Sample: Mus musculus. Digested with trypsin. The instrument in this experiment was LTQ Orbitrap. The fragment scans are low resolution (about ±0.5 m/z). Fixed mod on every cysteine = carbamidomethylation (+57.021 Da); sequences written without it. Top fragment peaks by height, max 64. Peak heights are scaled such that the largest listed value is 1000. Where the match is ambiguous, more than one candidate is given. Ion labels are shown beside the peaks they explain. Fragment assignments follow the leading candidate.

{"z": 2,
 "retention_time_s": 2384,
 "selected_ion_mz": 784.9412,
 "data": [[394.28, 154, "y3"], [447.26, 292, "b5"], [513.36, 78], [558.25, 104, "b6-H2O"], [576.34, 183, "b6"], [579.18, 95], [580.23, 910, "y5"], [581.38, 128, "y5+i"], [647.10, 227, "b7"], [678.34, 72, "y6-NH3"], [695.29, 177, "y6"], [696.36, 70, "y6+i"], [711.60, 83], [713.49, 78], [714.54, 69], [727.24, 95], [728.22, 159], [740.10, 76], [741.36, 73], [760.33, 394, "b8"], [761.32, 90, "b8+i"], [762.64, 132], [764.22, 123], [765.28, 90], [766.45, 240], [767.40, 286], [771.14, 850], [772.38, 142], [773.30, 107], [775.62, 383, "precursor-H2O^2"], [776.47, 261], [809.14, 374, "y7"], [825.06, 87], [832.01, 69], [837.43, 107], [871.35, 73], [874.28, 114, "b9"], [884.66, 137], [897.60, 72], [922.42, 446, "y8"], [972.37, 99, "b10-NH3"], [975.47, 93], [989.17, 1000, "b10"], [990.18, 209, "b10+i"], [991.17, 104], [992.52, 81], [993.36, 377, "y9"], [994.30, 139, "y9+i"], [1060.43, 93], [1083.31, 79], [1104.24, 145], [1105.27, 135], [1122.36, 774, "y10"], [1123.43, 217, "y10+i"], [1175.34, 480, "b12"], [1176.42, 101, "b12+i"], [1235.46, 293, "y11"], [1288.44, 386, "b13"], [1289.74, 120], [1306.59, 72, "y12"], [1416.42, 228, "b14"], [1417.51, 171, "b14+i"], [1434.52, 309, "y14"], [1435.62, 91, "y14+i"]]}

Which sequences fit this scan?
- K(+6.02)GAAIEALNDGELQK(+6.02)	99%

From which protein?
Hsc70-interacting protein (St13, Q99L47), residues 117 to 131.

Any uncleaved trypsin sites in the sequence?
Zero missed sites.

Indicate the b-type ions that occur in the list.
b5, b6, b7, b8, b9, b10, b12, b13 and b14.

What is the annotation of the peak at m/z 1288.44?
The ion b13 gives the peak at m/z 1288.44; it corresponds to the first 13 residues (KGAAIEALNDGEL), charge 1+.